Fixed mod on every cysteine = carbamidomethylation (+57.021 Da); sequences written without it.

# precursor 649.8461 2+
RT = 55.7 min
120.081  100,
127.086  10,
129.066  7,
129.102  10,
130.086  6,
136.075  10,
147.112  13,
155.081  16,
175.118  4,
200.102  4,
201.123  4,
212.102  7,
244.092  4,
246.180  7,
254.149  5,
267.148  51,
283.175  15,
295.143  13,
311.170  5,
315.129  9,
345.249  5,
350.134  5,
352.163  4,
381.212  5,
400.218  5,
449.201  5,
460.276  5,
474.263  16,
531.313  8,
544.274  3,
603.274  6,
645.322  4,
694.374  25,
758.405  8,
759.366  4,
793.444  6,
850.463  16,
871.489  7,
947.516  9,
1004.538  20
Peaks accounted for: {"120.081": "immonium F", "127.086": "int GP-CO", "129.102": "y_1-H2O", "130.086": "y_1-NH3", "136.075": "immonium Y", "147.112": "y_1", "155.081": "int GP", "212.102": "int GPG", "246.180": "y_2", "254.149": "int PGV", "267.148": "a_2", "295.143": "b_2", "311.170": "int GPGV", "345.249": "y_3", "350.134": "int YAD", "352.163": "b_3", "449.201": "int VYAD", "460.276": "y_4", "474.263": "y_9²⁺", "531.313": "y_5", "603.274": "int PGVYAD", "694.374": "y_6", "793.444": "y_7", "850.463": "y_8", "947.516": "y_9", "1004.538": "y_10"}
Best match: FFGPGVYADVVK
Est. probability: 99%
Competing matches: nothing close
Calculated monoisotopic mass: 1297.6707 Da
Precursor error: +5.4 ppm
Backbone bonds with an ion: 10 of 11
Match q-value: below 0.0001
Measured neutral mass: 1297.678 Da

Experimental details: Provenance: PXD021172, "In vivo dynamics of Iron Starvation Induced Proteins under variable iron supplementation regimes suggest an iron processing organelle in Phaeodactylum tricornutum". Species of origin: Phaeodactylum tricornutum. Experimental condition: material: cells. For digestion, trypsin was used. Run on Q Exactive Plus.